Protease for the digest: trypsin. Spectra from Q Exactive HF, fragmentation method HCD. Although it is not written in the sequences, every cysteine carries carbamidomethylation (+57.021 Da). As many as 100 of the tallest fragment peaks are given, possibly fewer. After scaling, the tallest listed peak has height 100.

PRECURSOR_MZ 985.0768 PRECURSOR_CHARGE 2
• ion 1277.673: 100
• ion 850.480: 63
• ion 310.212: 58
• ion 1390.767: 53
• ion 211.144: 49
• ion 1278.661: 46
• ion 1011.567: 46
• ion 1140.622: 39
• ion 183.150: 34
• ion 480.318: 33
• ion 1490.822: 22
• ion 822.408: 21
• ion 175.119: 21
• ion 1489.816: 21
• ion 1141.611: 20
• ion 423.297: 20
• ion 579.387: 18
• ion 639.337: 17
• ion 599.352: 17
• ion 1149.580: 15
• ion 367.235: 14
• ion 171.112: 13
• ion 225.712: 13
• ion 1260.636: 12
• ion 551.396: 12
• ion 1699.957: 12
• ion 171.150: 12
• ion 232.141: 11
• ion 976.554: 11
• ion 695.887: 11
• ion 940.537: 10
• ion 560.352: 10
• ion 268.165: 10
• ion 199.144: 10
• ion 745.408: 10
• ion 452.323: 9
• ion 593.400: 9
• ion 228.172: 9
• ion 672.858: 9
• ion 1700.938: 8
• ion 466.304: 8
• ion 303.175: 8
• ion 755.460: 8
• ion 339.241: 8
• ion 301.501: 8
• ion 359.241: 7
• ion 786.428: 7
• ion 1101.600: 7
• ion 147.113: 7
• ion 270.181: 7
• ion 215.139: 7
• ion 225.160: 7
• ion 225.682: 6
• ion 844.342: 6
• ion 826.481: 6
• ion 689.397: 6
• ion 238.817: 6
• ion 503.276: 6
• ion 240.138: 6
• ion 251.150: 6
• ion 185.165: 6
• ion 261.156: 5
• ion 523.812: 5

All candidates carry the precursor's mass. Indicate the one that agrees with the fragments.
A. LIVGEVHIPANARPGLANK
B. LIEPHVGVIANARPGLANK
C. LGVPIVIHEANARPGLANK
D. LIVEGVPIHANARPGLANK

C, peptide LGVPIVIHEANARPGLANK.

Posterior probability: 0.99
Explained peaks:
147.113,y1
171.112,b2
183.150,int PI-CO
211.144,int PI
251.150,int IH
261.156,y2
268.165,int PGL
270.181,b3
310.212,int VPI
339.241,a4
367.235,b4
423.297,int PIVI
452.323,a5
480.318,b5
560.352,int PIVIH
579.387,b6
599.352,y6
639.337,y12 2+
689.397,int PIVIHE
695.887,y13 2+
745.408,y14 2+
755.460,y7
826.481,y8
850.480,y16 2+
940.537,y9
976.554,p-NH3 2+
1011.567,y10
1140.622,y11
1260.636,y12-NH3
1277.673,y12
1390.767,y13
1489.816,y14
1490.822,y14 isotope
1699.957,y16